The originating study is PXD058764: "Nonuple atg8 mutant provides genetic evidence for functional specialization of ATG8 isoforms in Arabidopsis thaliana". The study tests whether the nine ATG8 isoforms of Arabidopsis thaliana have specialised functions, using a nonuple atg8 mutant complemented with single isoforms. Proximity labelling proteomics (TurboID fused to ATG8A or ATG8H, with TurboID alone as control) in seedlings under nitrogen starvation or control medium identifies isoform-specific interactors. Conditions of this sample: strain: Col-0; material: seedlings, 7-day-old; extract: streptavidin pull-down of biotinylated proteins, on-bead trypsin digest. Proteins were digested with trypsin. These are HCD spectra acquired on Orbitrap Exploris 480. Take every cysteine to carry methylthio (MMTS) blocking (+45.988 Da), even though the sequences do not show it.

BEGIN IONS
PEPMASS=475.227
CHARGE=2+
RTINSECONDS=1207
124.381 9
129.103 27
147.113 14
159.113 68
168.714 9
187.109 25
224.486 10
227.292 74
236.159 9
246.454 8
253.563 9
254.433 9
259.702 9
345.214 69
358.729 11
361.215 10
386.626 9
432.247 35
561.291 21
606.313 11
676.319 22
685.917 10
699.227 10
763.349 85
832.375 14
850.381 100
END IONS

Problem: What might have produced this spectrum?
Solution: VSSDESPTK, 99%

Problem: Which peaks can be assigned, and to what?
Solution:
| m/z | ion |
|---|---|
| 129.103 | y1-H2O |
| 147.113 | y1 |
| 159.113 | a2 |
| 187.109 | b2 |
| 345.214 | y3 |
| 432.247 | y4 |
| 561.291 | y5 |
| 676.319 | y6 |
| 763.349 | y7 |
| 832.375 | y8-H2O |
| 850.381 | y8 |

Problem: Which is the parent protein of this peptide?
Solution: Calcium-binding EF hand family protein (ATEH1, Q9LM78), residues 1003 to 1011; the same sequence is also encoded elsewhere (other genes: 4).